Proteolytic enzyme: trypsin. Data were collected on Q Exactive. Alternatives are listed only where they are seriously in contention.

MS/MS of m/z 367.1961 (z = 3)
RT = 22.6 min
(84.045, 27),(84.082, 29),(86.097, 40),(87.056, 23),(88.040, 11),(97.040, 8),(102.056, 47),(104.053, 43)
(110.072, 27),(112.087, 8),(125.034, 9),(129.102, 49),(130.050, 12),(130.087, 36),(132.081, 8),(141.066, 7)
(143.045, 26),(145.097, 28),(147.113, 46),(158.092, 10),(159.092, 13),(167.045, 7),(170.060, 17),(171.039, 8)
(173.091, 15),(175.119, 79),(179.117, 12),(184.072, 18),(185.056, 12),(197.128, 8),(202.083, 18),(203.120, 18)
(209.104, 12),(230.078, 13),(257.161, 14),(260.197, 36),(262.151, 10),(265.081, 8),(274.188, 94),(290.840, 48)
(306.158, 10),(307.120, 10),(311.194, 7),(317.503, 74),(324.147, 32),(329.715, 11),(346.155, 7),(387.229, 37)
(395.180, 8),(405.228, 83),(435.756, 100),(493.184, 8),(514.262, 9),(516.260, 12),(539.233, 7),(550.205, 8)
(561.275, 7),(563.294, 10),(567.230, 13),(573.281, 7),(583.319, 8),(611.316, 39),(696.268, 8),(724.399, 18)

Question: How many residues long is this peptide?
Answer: The peptide is 9 residues long.

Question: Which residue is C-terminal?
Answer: It is lysine (K).

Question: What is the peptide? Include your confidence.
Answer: NDPDRLELK
Estimated confidence: 0.99

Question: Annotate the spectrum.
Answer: immonium E-H2O 84.045 | immonium K-NH3 84.082 | immonium L/I 86.097 | a1 87.056 | immonium D 88.040 | immonium E 102.056 | immonium R-NH3 112.087 | y1-H2O 129.102 | y1-NH3 130.087 | y1 147.113 | a2 202.083 | b2 230.078 | y2 260.197 | y7^3 290.840 | y5^2 329.715 | y6^2 387.229 | y7^2 435.756 | int DRLE 514.262 | int PDRLE 611.316 | int PDRLEL 724.399